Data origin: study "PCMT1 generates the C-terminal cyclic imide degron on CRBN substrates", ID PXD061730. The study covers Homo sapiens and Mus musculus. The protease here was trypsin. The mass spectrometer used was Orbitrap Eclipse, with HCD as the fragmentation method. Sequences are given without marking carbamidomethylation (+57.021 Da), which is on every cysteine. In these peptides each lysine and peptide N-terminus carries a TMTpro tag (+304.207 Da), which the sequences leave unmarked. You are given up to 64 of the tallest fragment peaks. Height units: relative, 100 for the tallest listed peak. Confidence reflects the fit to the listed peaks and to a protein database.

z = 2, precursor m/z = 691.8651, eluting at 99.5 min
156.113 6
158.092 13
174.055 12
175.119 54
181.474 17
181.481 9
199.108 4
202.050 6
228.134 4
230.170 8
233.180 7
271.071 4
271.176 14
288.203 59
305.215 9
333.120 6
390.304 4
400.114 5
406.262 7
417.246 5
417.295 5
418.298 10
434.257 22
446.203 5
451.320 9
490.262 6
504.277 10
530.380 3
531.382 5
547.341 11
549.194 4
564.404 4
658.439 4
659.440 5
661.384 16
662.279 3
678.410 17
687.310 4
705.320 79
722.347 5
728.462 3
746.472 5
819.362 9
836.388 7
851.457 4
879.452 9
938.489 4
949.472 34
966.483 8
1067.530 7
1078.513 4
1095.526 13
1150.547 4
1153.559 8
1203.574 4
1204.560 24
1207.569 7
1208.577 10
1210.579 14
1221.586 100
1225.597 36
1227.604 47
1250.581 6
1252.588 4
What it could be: {"ELNW[Dioxidation]SELR": "probable"}
Elemental formula: C54[13C]7H96N14[15N]2O20
Calculated mass: 1381.7162 Da
Source protein: Glycerol-3-phosphate dehydrogenase, mitochondrial (Gpd2, Q64521)
Location: 580-587
Annotation: 705.320 -> y(5)-NH3 | 288.203 -> y(2) | 175.119 -> y(1) | 949.472 -> y(7) | 434.257 -> b(1) | 661.384 -> b(3) | 271.176 -> y(2)-NH3 | 158.092 -> y(1)-NH3 | 1095.526 -> b(6) | 547.341 -> b(2) | 504.277 -> y(4) | 879.452 -> b(4) | 305.215 -> intact tag | 819.362 -> y(6)-NH3 | 966.483 -> b(5) | 836.388 -> y(6) | 1067.530 -> a(6) | 406.262 -> a(1) | 333.120 -> int(NW[Dioxidation]) | 722.347 -> y(5) | 446.203 -> int(LNW[Dioxidation]) | 417.246 -> y(3) | 851.457 -> a(4) | 938.489 -> a(5) | 228.134 -> int(LN) | 549.194 -> int(NW[Dioxidation]SE)